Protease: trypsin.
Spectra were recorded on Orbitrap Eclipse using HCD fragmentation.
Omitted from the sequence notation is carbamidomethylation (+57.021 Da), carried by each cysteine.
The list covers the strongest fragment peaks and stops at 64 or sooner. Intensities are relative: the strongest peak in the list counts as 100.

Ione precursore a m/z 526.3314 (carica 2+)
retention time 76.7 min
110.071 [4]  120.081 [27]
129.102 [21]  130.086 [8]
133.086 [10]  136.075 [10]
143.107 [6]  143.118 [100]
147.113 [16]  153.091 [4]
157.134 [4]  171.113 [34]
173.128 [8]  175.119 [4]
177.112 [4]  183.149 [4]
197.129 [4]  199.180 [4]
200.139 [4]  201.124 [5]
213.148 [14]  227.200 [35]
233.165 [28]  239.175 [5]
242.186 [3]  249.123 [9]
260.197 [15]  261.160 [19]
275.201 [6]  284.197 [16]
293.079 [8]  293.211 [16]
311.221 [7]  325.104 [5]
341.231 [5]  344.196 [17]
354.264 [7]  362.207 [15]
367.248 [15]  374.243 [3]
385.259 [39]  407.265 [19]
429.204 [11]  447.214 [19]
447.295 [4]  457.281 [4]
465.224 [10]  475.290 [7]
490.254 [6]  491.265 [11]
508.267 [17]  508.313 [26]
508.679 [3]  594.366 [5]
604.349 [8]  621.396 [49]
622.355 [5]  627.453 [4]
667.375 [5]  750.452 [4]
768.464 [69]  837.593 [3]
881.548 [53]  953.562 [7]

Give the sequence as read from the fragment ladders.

The neutral mass is 1050.648 Da for the 2+ precursor at m/z 526.3314.

y series, C-terminal end first, starting from the mass of water plus a proton (19.018):
y1 147.113: +128.095 = K
y2 260.197: +113.084 = L/I
y3 407.265: +147.068 = F
y4 508.313: +101.048 = T
y5 621.396: +113.083 = L/I
y6 768.464: +147.068 = F
y7 881.548: +113.084 = L/I
From the last y ion to the whole peptide (MH+): 170.11 = a gap that could be A + V, or G + L/I

In the b series, reading runs from the N-terminus and begins at a proton (1.007):
b2 171.113: +170.106 = a gap that could be A + V, or G + L/I
b3 284.197: +113.084 = L/I

Together the steps give (170.106 Da)LFLTFLK, with each open stretch written as its mass. L stands for leucine or isoleucine, which have the same mass.

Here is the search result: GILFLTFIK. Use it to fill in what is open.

The gap of 170.106 is GI, calculated 170.106.
The whole peptide comes to 1050.648 Da, against 1050.648 measured.

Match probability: 0.99
Peak annotations: 147.113 y1, 260.197 y2, 407.265 y3, 508.313 y4, 621.396 y5, 768.464 y6, 881.548 y7, 171.113 b2, 284.197 b3, 129.102 y1-H2O, 130.086 y1-NH3, 242.186 y2-H2O, 750.452 y6-H2O, 143.118 a2, 233.165 internal LF-CO, 249.123 internal TF, 261.160 internal LF, 344.196 internal FLT-H2O, 362.207 internal FLT, 374.243 internal ILF, 475.290 internal LFLT, 120.081 Imm-F